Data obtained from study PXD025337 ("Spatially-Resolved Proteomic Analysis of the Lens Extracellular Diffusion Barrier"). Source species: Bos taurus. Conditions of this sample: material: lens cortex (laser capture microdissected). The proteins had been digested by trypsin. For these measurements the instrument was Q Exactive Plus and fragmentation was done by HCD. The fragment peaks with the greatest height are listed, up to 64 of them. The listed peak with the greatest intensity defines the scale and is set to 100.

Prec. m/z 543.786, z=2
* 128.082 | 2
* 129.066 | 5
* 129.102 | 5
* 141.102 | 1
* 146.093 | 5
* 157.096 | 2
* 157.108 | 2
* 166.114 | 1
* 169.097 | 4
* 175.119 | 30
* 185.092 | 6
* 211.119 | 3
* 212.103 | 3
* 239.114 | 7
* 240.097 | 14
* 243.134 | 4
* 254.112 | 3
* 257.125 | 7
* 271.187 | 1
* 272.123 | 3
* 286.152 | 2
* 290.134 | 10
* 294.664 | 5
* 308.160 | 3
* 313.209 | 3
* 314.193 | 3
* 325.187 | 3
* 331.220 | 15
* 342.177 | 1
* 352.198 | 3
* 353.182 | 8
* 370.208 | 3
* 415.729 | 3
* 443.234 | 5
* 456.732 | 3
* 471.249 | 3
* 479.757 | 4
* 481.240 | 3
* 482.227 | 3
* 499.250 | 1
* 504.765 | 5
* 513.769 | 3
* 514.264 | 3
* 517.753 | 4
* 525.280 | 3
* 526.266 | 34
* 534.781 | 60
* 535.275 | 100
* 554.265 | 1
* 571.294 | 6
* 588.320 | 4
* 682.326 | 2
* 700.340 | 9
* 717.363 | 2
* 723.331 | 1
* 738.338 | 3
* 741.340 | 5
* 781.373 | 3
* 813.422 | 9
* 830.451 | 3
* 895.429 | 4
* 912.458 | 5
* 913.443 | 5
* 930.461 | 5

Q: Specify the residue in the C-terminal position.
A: Arginine, symbol R.

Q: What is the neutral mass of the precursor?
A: 1085.557 Da; that is (m/z − 1.00728) times 2.

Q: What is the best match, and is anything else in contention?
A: QQLEQERR
Confidence: very strong, 99%

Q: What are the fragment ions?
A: 175.12 (y1), 331.22 (y2), 588.32 (y4), 294.66 (y4(2+)), 717.36 (y5), 830.45 (y6), 415.73 (y6(2+)), 479.76 (y7(2+)), 257.13 (b2), 370.21 (b3), 499.25 (b4), 912.46 (b7), 456.73 (b7(2+)), 157.11 (y1-H2O), 313.21 (y2-H2O), 314.19 (y2-NH3), 443.23 (y3-NH3), 571.29 (y4-NH3), 286.15 (y4-NH3(2+)), 700.34 (y5-NH3), 813.42 (y6-NH3), 471.25 (y7-NH3(2+)), 239.11 (b2-H2O), 240.10 (b2-NH3), 352.20 (b3-H2O), 353.18 (b3-NH3), 481.24 (b4-H2O), 482.23 (b4-NH3), 738.34 (b6-H2O), 895.43 (b7-NH3), 534.78 (p-H2O(2+)), 535.28 (p-NH3(2+)), 243.13 (LE internal)